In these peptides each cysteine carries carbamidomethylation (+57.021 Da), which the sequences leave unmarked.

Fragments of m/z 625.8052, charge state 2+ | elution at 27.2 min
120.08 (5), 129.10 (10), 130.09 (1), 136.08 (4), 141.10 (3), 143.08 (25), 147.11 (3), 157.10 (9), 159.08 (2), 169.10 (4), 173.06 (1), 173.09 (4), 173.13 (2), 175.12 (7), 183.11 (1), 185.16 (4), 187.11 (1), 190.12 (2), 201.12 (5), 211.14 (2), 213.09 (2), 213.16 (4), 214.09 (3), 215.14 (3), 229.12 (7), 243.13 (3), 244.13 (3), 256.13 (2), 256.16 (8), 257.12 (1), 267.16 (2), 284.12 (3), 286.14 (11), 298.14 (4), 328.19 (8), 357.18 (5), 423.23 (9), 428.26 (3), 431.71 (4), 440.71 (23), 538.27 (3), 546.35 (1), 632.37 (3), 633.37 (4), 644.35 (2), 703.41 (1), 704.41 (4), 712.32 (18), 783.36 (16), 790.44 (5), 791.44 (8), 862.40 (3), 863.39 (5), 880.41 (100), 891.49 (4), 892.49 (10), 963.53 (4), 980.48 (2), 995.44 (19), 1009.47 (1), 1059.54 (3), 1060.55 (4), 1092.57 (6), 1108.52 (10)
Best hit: (carb)-VLDPASSDFTR
Est. probability: 0.99
Not ruled out: none close
Mods: carbamylation on the N-terminus | Calculated monoisotopic mass: 1249.5939 Da | Error: +1.6 ppm | Explained intensity: 64% | Taxon: Homo sapiens | Residues whose order the peaks leave open: F9-T10
Fragment ions:
- y1, 175.12
- y3, 423.23
- y4, 538.27
- y6, 712.32
- y7, 783.36
- y8, 880.41
- y8^2+, 440.71
- y9, 995.44
- y10, 1108.52
- b1, 143.08
- b2, 256.16
- y8-H2O, 862.40
- y8-NH3, 863.39
- y8-H2O^2+, 431.71
- PA-CO internal, 141.10
- AS internal, 159.08
- PA internal, 169.10
- LD-CO internal, 201.12
- DP internal, 213.09
- LD internal, 229.12
- PAS internal, 256.13
- DPA internal, 284.12
- imm(F), 120.08

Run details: The sample comes from Homo sapiens. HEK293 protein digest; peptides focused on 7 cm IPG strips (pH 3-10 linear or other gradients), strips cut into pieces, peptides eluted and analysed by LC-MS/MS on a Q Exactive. Conditions of this sample: run type: fraction series; strain: HEK293; material: cells; fraction: 03. The proteins were cleaved with trypsin. Fragment ions were generated by HCD.